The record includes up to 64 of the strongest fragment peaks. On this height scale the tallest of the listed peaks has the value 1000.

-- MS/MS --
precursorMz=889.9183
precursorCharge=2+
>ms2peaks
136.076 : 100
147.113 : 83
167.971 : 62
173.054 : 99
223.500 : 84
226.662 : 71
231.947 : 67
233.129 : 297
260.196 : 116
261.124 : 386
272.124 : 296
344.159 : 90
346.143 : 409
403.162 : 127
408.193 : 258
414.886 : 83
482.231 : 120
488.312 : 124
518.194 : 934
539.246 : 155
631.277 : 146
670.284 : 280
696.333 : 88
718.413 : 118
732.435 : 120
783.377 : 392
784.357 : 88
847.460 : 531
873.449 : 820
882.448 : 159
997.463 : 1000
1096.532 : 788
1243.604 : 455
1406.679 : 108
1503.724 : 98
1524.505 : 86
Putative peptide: SSTPYFVN(+0.98)VLMGGYDK (confident)
Chemical formula: C81H119N17O26S
Calculated mass: 1777.8233 Da
Precursor error: -0.7 ppm
Explained intensity: 51%
Cleavages seen: 11 of 15
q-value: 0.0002
Observed mass: 1777.822 Da
Residues whose order the peaks leave open: S1-T3, G13-D15
Peak annotations: 147.113 (y1), 482.231 (y4), 539.246 (y5), 670.284 (y6), 783.377 (y7), 882.448 (y8), 997.463 (y9), 1096.532 (y10), 1243.604 (y11), 1406.679 (y12), 1503.724 (y13), 233.129 (PY-28 internal), 261.124 (PY internal), 408.193 (PYF internal), 136.076 (imm Y)

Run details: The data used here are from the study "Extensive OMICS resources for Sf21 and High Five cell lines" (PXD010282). The study covers Spodoptera frugiperda and Trichoplusia ni. Experimental condition: strain: High Five; material: cells; extract: tryptic peptides, high pH reversed-phase prefractionated; method: MaxQuant Andromeda peak list, HCD FTMS. Enzyme used for proteolysis: trypsin. Peaks come from MaxQuant's processed lists, in which most multiply charged fragments are given as 1+.